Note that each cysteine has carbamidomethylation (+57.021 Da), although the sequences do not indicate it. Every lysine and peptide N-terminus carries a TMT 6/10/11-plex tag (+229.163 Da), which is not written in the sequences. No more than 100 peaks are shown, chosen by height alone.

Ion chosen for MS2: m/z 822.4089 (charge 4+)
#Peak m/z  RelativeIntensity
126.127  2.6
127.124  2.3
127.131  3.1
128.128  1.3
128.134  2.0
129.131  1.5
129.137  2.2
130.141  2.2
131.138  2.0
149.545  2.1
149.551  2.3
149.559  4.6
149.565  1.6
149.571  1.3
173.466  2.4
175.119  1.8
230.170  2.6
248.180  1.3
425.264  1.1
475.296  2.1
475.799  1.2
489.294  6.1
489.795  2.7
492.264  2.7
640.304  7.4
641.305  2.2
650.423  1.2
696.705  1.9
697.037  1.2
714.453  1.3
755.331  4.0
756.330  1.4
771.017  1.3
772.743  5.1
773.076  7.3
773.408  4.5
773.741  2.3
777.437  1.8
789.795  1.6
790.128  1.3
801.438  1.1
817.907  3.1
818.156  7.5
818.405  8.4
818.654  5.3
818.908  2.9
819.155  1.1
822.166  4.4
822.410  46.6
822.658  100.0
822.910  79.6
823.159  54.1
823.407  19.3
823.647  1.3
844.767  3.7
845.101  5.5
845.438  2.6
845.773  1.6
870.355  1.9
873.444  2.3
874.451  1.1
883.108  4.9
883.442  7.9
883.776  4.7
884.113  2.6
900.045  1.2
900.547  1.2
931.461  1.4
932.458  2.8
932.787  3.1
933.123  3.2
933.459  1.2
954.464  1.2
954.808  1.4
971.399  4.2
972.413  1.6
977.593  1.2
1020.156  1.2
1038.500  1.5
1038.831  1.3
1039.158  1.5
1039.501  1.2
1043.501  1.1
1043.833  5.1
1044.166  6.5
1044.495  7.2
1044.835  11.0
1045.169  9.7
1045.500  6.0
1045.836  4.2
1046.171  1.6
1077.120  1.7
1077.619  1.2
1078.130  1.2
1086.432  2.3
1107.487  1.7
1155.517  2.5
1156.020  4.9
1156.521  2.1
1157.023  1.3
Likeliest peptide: FDKQPPNQRPGGYGSLDTDDGSSFSR (prob. 0.99)
Mods: only the fixed ones
Calculated mass: 3285.6056 Da
Backbone bonds with an ion: 10 of 25
Protein: t-SNARE coiled-coil homology domain-containing protein (CTHT_0060980, G0SF67)
Organism: Chaetomium thermophilum
Measured neutral mass: 3285.606 Da
Stretches of unproven order: F1-D2, P5-S15, G21-S25
Matched peaks: 822.658 -> prec⁴⁺ 13C | 822.910 -> prec⁴⁺ 13C2 | 823.159 -> prec⁴⁺ 13C3 | 822.410 -> prec⁴⁺ | 818.405 -> prec-NH3⁴⁺ 13C | 883.442 -> b20³⁺ 13C | 818.156 -> prec-NH3⁴⁺ | 640.304 -> y6 | 773.076 -> b17³⁺ 13C | 489.294 -> b4²⁺ | 845.101 -> b19³⁺ 13C | 818.654 -> prec-NH3⁴⁺ 13C2 | 772.743 -> b17³⁺ | 883.108 -> b20³⁺ | 1156.020 -> y22²⁺ 13C | 883.776 -> b20³⁺ 13C2 | 773.408 -> b17³⁺ 13C2 | 971.399 -> y9 | 755.331 -> y7 | 844.767 -> b19³⁺ | 933.123 -> y24³⁺ 13C2 | 127.131 -> reporter ion | 932.787 -> y24³⁺ 13C | 817.907 -> prec-H2O⁴⁺ | 818.908 -> prec-NH3⁴⁺ 13C3 | 932.458 -> y24³⁺ | 492.264 -> b2 | 489.795 -> b4²⁺ 13C | 126.127 -> reporter ion | 845.438 -> b19³⁺ 13C2 | 230.170 -> tag ion | 884.113 -> b20³⁺ 13C3 | 1155.517 -> y22²⁺ | 127.124 -> reporter ion | 1086.432 -> y10 | 773.741 -> b17³⁺ 13C3 | 130.141 -> reporter ion | 641.305 -> y6 13C | 129.137 -> reporter ion | 1156.521 -> y22²⁺ 13C2 | 131.138 -> reporter ion | 128.134 -> reporter ion | 870.355 -> y8 | 696.705 -> b15³⁺ | 175.119 -> y1 | 845.773 -> b19³⁺ 13C3 | 129.131 -> reporter ion | 756.330 -> y7 13C | 128.128 -> reporter ion | 1157.023 -> y22²⁺ 13C3 | 697.037 -> b15³⁺ 13C | 933.459 -> y24³⁺ 13C3 | 425.264 -> b3²⁺

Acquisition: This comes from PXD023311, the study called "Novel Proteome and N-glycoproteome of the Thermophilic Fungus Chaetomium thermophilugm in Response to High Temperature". Source species: Thermochaetoides thermophila. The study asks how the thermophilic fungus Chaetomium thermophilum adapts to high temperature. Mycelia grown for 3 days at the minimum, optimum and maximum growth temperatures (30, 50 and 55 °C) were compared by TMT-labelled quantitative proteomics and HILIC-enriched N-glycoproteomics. Enzyme: trypsin. MS2 spectra: HCD, acquired on Q Exactive Plus.